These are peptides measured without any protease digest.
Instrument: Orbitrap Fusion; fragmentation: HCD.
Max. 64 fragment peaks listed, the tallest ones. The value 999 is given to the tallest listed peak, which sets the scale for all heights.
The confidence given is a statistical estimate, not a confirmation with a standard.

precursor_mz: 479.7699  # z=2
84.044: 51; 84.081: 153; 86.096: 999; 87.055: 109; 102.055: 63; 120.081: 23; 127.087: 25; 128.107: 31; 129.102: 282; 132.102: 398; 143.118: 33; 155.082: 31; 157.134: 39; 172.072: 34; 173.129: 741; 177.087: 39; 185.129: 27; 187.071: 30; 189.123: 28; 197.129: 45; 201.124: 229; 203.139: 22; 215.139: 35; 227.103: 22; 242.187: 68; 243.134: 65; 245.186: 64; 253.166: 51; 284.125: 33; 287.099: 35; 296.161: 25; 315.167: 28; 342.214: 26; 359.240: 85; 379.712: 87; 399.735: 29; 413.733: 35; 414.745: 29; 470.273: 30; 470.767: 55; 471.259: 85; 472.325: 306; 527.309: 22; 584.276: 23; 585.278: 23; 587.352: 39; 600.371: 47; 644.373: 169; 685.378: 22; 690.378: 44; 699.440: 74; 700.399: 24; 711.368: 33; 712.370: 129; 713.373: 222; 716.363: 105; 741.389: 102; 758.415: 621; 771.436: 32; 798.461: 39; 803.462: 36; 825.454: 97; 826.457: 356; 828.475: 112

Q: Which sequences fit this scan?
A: SLNGDLRAL (confidence 99%)

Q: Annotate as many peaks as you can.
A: {"86.096": "imm(L/I)", "87.055": "imm(N)", "132.102": "y1", "172.072": "int NG", "173.129": "a2", "185.129": "y2-H2O", "201.124": "b2", "203.139": "y2", "287.099": "int NGD", "315.167": "b3", "342.214": "y3-NH3", "359.240": "y3", "379.712": "y7++", "470.767": "parent-H2O++", "471.259": "parent-NH3++", "472.325": "y4", "587.352": "y5", "644.373": "y6", "741.389": "y7-NH3", "758.415": "y7"}

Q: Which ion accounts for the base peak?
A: The ion at m/z 86.096 is imm(L/I), corresponding to the immonium ion of leucine or isoleucine.